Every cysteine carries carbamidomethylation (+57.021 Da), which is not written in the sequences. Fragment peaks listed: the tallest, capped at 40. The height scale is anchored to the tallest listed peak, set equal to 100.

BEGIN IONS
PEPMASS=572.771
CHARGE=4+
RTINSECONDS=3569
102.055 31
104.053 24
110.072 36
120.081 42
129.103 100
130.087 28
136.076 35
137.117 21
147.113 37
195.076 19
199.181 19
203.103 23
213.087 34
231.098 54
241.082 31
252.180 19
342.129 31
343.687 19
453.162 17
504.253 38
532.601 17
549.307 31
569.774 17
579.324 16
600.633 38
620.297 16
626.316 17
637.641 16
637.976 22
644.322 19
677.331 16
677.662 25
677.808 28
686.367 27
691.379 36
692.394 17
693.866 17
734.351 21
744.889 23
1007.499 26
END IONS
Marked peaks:
a(1): 102.055
Imm-M: 104.053
Imm-H: 110.072
Imm-F: 120.081
y(1)-H2O: 129.103
y(1)-NH3: 130.087
Imm-Y: 136.076
y(1): 147.113
a(2): 231.098
b(2)-H2O: 241.082
b(3)-H2O: 342.129
y(6)++: 343.687
y(9)++: 504.253
y(14)+++: 532.601
y(5): 549.307
y(10)++: 569.774
y(16)+++: 600.633
y(11)++: 620.297
y(18)+++: 677.331
y(18)+++ isotope: 677.662
y(12)++: 677.808
y(6): 686.367
y(13)++: 734.351
y(9): 1007.499
Suggested sequence: EETEGFKIDTMGTYHGMTLK
Estimated probability: 0.99
PTMs: none | Molecular formula: C99H154N24O34S2 | Calculated monoisotopic mass: 2287.0501 Da | Matched intensity: 69% | Bond coverage: 11 of 19 | Protein: Parafibromin (CDC73, Q6P1J9) | Location: 302-321 | Species: Homo sapiens | Stretches of unproven order: T3-E4, G5-F6, G12-Y14, G16-L19

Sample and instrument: The sample originates from Homo sapiens. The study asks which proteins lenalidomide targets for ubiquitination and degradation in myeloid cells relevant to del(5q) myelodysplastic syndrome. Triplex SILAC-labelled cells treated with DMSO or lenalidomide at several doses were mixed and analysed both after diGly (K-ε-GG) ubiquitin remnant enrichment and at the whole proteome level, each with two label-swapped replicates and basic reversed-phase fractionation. Sample conditions: extract: whole proteome; method: triplex SILAC (light/medium/heavy), basic reversed-phase fractionation, Q Exactive; silac mix: light DMSO, medium lenalidomide 1 uM, heavy lenalidomide 10 uM; fraction: 07. Proteolysis was carried out with trypsin. Fragmentation was done with HCD.